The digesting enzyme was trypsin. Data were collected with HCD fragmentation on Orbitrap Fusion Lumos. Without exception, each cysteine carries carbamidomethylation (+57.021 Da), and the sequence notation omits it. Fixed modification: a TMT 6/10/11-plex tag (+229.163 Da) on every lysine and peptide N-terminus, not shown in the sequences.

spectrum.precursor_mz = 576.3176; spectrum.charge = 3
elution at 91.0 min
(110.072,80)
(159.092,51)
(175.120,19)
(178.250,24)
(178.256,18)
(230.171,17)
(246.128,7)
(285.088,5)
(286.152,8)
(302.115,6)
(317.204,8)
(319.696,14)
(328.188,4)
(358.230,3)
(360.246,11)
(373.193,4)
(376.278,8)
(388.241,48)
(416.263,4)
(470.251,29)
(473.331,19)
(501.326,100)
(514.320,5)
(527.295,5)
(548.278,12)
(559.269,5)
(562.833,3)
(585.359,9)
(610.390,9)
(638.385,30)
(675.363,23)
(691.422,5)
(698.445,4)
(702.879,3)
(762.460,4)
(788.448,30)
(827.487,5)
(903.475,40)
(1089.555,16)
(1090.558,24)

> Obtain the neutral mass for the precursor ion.
The neutral mass is 1725.931 Da, from (m/z − 1.00728) × 3.

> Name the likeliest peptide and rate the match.
SAIHWDLVCIQR
Probability correct: 0.99

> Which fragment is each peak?
110.072: immonium H, 159.092: immonium W, 175.120: y1, 230.171: tag ion, 286.152: y2-NH3, 302.115: int. WD, 317.204: b1, 319.696: b4 2+, 328.188: int. DLV, 360.246: a2, 373.193: int. LVC, 388.241: b2, 416.263: y3, 470.251: b6 2+, 473.331: a3, 501.326: b3, 559.269: y4-NH3, 610.390: a4, 638.385: b4, 675.363: y5, 788.448: y6, 903.475: y7, 1089.555: y8

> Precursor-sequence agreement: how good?
The error is +7.1 ppm, given a calculated m/z of 576.3135.

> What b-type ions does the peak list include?
b1, b2, b3, b4 and b6.